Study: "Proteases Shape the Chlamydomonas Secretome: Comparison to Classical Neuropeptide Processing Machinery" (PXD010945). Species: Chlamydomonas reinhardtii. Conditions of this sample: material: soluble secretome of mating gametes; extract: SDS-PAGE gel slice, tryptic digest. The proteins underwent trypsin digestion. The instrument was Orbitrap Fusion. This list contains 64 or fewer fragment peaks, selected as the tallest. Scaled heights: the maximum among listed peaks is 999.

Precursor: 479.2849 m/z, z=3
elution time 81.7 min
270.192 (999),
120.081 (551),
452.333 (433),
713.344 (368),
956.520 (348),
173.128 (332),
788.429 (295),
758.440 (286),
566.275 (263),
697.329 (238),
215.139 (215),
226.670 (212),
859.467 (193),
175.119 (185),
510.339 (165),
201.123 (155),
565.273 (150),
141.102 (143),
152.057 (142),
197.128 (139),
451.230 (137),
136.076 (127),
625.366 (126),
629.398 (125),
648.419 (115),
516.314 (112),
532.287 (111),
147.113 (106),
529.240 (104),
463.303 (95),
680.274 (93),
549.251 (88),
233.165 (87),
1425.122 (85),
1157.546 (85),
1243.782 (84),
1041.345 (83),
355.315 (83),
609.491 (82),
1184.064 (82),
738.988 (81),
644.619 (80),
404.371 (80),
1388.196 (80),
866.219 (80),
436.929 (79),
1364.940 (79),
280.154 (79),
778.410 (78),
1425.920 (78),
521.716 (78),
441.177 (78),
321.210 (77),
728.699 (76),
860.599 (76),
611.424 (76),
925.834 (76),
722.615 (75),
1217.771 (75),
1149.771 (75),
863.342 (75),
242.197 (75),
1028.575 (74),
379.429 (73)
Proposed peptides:
  RLPIPAYDHLLK (confidence 99%)
Monoisotopic mass: 1434.8347 Da
Precursor mass error: -1.3 ppm
Explained intensity: 34%
Backbone bonds with an ion: 8 of 11
Organism: Chlamydomonas reinhardtii
Order not shown by the fragments: R1-L2, P3-I4
Fragment annotation:
* 147.113 = y1
* 510.339 = y4
* 625.366 = y5
* 788.429 = y6
* 859.467 = y7
* 956.520 = y8
* 270.192 = b2
* 648.419 = b6
* 532.287 = b9^2+
* 175.119 = b3-H2O^2+
* 463.303 = b4-NH3
* 242.197 = a2
* 529.240 = internal YDHL
* 697.329 = internal PAYDHL
* 136.076 = immonium Y